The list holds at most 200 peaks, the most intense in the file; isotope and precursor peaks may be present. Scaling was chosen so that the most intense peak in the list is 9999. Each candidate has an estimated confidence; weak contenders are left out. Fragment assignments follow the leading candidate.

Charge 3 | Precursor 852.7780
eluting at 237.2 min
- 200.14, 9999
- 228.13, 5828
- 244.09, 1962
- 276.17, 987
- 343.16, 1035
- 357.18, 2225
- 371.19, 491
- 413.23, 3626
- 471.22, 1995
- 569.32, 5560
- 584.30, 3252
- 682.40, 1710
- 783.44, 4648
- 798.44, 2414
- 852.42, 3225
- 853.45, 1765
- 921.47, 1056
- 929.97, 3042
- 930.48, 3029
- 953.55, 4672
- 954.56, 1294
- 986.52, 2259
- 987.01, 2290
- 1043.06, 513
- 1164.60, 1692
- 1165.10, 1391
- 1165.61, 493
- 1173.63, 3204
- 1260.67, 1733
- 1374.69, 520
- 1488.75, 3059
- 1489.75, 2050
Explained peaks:
ion	m/z
y2 +TR	276.17
y3 +H	413.23
y5 +GV	569.32
y6 +L	682.40
y7 +T	783.44
y9 +GL	953.55
y11 +GY	1173.63
y12 +S	1260.67
y13 +N	1374.69
y14 +N	1488.75
y17^2 +EQI	929.97
y18^2 +I	986.52
y19^2 +L	1043.06
y21^2 +DQ	1164.60
b2 +NL	228.13
b3 +D	343.16
b4 +Q	471.22
b5 +L	584.30
y17-NH3^2	921.47
a2	200.14
internal-DQ	244.09
internal-LDQ	357.18
internal-IEQ	371.19
y17^2 M+1	930.48
y9 M+1	954.56
y18^2 M+1	987.01
y21^2 M+1	1165.10
y21^2 M+2	1165.61
y14 M+1	1489.75
Proposed peptide: NLDQLIEQINNSGYGLTLGVHTR via the M+1 peak
Reliability: very likely
Calculated mass: 2554.3140 Da; Bond coverage: 15 of 22; Order not shown by the fragments: N1-L2, E7-I9, G13-Y14, G15-L16, G19-V20, T22-R23

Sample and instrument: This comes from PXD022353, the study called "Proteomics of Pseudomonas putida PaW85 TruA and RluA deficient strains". Organism(s): Pseudomonas putida KT2440. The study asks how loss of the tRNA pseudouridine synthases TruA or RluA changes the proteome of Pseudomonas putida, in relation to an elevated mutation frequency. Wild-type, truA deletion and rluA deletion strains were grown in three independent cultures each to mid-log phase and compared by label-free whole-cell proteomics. Peptides were generated by digestion with trypsin. Acquisition was done on LTQ Orbitrap XL.